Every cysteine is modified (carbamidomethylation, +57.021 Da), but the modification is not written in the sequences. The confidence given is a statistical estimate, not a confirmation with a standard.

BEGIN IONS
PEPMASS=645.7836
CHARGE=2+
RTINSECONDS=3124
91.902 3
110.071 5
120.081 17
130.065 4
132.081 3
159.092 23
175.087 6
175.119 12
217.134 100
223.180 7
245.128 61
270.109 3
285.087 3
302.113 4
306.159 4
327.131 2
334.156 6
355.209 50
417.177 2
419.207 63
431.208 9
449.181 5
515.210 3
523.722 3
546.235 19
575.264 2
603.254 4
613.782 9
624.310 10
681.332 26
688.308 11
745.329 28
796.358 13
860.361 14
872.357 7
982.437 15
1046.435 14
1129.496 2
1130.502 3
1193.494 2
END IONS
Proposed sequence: PFWDGPGDPM[Oxidation]R
Confidence: 99%
Chemical formula: C58H79N15O17S | Calculated monoisotopic mass: 1289.5499 Da | Precursor error: +2.1 ppm | Bond coverage: 7 of 10 | Protein: Serine/threonine-protein phosphatase 1 regulatory subunit 10 (PPP1R10, Q96QC0) | Residues: 678-688 | Organism: Homo sapiens | Precursor neutral mass: 1289.553 Da
Explained peaks:
imm(F)	120.081
imm(W)	159.092
y1	175.119
a2	217.134
b2	245.128
int. DGP	270.109
int. WD	302.113
int. FW-CO	306.159
int. DGPG	327.131
int. FW	334.156
y3-CH4SO	355.209
y3	419.207
b3	431.208
int. FWD	449.181
y9-NH3++	515.210
y9++	523.722
b4	546.235
a5	575.264
b5	603.254
p-CH4SO++	613.782
y6-CH4SO	624.310
y7-CH4SO	681.332
y6	688.308
y7	745.329
y8-CH4SO	796.358
y8	860.361
b8	872.357
y9-CH4SO	982.437
y9	1046.435
y10	1193.494

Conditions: The biological material was derived from Homo sapiens. Peptides were fragmented with HCD.